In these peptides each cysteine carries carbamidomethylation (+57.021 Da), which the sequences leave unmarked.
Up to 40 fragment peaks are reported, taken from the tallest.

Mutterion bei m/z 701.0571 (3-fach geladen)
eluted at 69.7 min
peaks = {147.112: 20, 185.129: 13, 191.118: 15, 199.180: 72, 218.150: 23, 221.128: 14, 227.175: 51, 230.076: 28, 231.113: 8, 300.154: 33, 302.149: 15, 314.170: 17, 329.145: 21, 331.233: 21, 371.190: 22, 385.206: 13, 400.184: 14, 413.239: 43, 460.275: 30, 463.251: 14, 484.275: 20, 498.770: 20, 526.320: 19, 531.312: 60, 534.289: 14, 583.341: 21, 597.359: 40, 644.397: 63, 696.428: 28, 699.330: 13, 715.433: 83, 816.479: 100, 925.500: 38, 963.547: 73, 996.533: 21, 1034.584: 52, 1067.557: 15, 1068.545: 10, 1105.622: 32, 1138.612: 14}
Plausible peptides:
1. ILADLAVNDAAAFTALAELAK	near certain, 99%
PTMs: none
Explained intensity: 85%
Organism: Amycolatopsis mediterranei
Neutral mass: 2100.149 Da
Fragment annotation:
| m/z | ion |
|---|---|
| 147.112 | y1 |
| 185.129 | LA internal |
| 199.180 | a2 |
| 218.150 | y2 |
| 227.175 | b2 |
| 230.076 | ND internal |
| 300.154 | LAD internal |
| 314.170 | LAE internal |
| 329.145 | VND internal |
| 331.233 | y3 |
| 371.190 | ADLA internal |
| 385.206 | ALAE internal |
| 400.184 | AVND internal |
| 413.239 | b4 |
| 460.275 | y4 |
| 526.320 | b5 |
| 531.312 | y5 |
| 597.359 | b6 |
| 644.397 | y6 |
| 696.428 | b7 |
| 715.433 | y7 |
| 816.479 | y8 |
| 925.500 | b9 |
| 963.547 | y9 |
| 996.533 | b10 |
| 1034.584 | y10 |
| 1105.622 | y11 |
| 1138.612 | b12 |

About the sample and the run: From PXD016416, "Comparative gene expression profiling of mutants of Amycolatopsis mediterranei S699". The biological material was derived from Amycolatopsis mediterranei S699. Conditions of this sample: material: cells. Enzymatic digestion was performed using trypsin. MS used: Q Exactive.